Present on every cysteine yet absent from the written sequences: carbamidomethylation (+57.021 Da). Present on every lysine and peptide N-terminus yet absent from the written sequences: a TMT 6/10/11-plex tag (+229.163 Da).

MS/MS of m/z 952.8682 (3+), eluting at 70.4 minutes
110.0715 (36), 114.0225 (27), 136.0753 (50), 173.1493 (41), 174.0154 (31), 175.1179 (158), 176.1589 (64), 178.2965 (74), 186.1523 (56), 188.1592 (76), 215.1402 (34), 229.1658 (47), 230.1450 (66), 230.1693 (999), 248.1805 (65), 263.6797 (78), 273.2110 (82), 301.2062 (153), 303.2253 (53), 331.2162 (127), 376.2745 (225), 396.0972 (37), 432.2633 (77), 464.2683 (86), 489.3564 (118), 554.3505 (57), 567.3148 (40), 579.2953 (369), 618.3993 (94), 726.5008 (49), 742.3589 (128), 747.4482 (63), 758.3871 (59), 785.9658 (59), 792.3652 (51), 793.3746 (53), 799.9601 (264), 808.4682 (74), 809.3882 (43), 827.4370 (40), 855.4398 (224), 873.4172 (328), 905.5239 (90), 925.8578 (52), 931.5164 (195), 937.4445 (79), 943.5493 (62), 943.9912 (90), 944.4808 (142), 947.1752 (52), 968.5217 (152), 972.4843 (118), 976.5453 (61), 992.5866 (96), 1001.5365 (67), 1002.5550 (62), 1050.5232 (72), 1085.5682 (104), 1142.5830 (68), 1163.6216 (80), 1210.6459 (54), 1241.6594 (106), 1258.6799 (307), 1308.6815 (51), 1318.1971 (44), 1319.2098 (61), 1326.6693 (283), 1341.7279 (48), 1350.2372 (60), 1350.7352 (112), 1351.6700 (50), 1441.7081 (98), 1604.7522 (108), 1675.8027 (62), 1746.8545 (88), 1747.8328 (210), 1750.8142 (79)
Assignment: TTYYDVLGVKPNATQEELK
Posterior probability: 0.99
Formula: C121[13C]12H213N26[15N]3O39
Calculated monoisotopic mass: 2855.5889 Da
Precursor mass error: -2.1 ppm
Explained intensity: 41%
Bonds covered: 14 of 18
Termini: one end was not made by the enzyme
Fragment annotation: Y immonium 136.0753, cleaved tag 230.1693, a1 303.2253, b1 331.2162, y1 376.2745, b2 432.2633, y2 489.3564, y3 618.3993, y4 747.4482, b4 758.3871, b10++ 799.9601, y10++ 808.4682, b5 873.4172, b6 972.4843, y6 976.5453, y14++ 992.5866, b7 1085.5682, b8 1142.5830, b9 1241.6594, y9 1258.6799

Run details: Organisms in this study: Homo sapiens and Mus musculus. The proteins underwent trypsin digestion. For these spectra the fragmentation method was HCD.